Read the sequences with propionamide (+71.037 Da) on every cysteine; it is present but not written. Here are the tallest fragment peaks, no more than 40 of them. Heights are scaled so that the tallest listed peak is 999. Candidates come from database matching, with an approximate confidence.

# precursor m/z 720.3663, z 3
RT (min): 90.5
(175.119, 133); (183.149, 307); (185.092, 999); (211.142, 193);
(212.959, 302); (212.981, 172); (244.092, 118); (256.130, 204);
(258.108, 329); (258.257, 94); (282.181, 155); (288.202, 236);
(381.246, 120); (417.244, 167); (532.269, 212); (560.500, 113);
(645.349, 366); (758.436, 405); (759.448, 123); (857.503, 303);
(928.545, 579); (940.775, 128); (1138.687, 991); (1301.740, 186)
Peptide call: [+42.0106]-AAADGDDSLYPIAVLIDELR, 99%
PTMs: acetylation on the N-terminus
Elemental formula: C95H151N23O34
Precursor error: -1.1 ppm
Matched intensity: 87%
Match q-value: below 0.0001
Protein: Serine/threonine-protein phosphatase 2A 65 kDa regulatory subunit A alpha isoform (PPP2R1A, Q32PI5)
Location: 2-21
Organism: Bos taurus
Precursor neutral mass: 2158.077 Da
Residues whose order the peaks leave open: A1-A2, D4-L9, P11-I12
Peaks accounted for:
(175.119, 133) "y1"; (183.149, 307) "int PI-CO"; (185.092, 999) "b2"; (211.142, 193) "int PI";
(212.959, 302) "none"; (212.981, 172) "none"; (244.092, 118) "int ADG"; (256.130, 204) "b3";
(258.108, 329) "int AAD"; (258.257, 94) "none"; (282.181, 155) "int PIA"; (288.202, 236) "y2";
(381.246, 120) "int PIAV"; (417.244, 167) "y3"; (532.269, 212) "y4"; (560.500, 113) "none";
(645.349, 366) "y5"; (758.436, 405) "y6"; (759.448, 123) "none"; (857.503, 303) "y7";
(928.545, 579) "y8"; (940.775, 128) "none"; (1138.687, 991) "y10"; (1301.740, 186) "y11"

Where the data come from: Sampled organism(s): Bos taurus. Sample conditions: strain: German Holstein; material: kidney cortex and medulla; medium: total mixed ration, 15% crude protein. The peptides result from digestion with trypsin. Data acquired on Q Exactive HF.